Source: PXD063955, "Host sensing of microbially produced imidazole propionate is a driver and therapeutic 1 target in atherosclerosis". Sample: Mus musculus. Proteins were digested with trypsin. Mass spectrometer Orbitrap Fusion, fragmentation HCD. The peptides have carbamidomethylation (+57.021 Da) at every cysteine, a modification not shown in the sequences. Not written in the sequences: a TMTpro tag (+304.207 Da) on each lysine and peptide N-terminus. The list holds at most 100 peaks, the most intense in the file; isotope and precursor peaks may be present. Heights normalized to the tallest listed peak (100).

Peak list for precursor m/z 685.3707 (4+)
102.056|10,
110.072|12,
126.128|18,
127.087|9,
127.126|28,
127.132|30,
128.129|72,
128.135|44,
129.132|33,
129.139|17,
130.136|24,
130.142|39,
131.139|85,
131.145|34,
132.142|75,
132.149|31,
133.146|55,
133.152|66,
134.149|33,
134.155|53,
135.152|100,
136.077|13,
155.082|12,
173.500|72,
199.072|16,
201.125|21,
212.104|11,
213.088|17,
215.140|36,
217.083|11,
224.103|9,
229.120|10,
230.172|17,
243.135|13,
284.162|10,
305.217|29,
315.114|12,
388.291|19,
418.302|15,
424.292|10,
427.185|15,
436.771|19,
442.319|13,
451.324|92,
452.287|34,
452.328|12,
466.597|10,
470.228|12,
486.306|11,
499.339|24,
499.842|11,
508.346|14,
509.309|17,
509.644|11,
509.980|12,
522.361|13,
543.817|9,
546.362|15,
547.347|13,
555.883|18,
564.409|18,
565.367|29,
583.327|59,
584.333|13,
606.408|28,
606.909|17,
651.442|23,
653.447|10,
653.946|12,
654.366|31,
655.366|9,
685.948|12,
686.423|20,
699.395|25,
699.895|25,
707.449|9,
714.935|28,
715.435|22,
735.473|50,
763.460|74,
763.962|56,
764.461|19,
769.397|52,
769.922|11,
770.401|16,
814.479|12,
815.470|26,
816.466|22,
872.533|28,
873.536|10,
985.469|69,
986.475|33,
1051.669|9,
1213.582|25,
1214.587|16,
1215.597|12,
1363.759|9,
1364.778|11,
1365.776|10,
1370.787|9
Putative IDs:
1) FMADTDLDPGCTLNKK | high, 99%
Formula: C101[13C]21H199N23[15N]6O36S2
Intensity explained: 67%
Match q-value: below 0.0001
From protein: Threonine--tRNA ligase 1, cytoplasmic (Tars1, Q9D0R2)
Residues: 645-660
Protein's organism: Mus musculus
Order not fixed by the main ion series: T5-D6, L7-D8, G10-C11
Fragment matches: reporter ion (126.13), reporter ion (127.13), reporter ion (127.13), reporter ion (128.13), reporter ion (128.14), reporter ion (129.13), reporter ion (129.14), reporter ion (130.14), reporter ion (130.14), reporter ion (131.14), reporter ion (131.15), reporter ion (132.14), reporter ion (132.15), reporter ion (133.15), reporter ion (133.15), reporter ion (134.15), reporter ion (134.16), reporter ion (135.15), cleaved tag (305.22), int(PGC) (315.11), a1 (424.29), y2++ (442.32), y1 (451.32), b1 (452.29), y1 M+1 (452.33), y3++ (499.34), y3++ M+1 (499.84), y8+++ (509.31), y8+++ M+1 (509.64), y8+++ M+2 (509.98), y4++ (555.88), b2 (583.33), b2 M+1 (584.33), y5++ (606.41), y5++ M+1 (606.91), b3 (654.37), b3 M+1 (655.37), y7++ (714.94), y7++ M+1 (715.44), y8++ (763.46), y8++ M+1 (763.96), y8++ M+2 (764.46), b4 (769.40), b4 M+1 (770.40), b6 (985.47), b6 M+1 (986.48), b8 (1213.58), b8 M+1 (1214.59), b8 M+2 (1215.60)